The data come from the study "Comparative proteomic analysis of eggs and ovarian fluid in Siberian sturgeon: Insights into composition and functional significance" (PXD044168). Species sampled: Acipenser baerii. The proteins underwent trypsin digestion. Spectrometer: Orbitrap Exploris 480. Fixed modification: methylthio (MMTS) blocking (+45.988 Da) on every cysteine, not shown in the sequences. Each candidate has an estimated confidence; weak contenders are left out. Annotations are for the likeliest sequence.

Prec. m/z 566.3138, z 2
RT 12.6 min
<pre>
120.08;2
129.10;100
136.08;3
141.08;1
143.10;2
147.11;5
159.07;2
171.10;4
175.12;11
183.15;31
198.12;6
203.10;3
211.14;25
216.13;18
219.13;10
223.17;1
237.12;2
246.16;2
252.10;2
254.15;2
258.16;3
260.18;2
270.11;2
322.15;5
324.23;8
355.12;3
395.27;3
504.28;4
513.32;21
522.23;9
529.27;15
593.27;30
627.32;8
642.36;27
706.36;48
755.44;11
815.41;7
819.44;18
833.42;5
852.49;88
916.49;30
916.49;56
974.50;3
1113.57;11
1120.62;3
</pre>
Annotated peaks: 175.12 = y1 +R | 322.15 = y2 +M[+15.9949] | 522.23 = y4 +AE | 593.27 = y5 +A | 706.36 = y6 +L | 819.44 = y7 +L | 916.49 = y8 +P | 216.13 = b2 +SK | 258.16 = y2-CH4SO | 529.27 = y5-CH4SO | 642.36 = y6-CH4SO | 755.44 = y7-CH4SO | 852.49 = y8-CH4SO | 198.12 = b2-H2O | 324.23 = int(PLL) | 395.27 = int(PLLA)
Best candidate: SKPLLAAEM[+15.9949]R
Conf.: 0.99
Modifications: oxidation on M9 | Formula: C48H86N14O15S | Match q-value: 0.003 | Protein match: Guanylate cyclase (EOD39_8564, A0A662YZ26) | Position in protein: 2023-2032 | Observed mass: 1130.613 Da | Specificity: one end was not made by the enzyme | Stretches of unproven order: S1-K2, A7-E8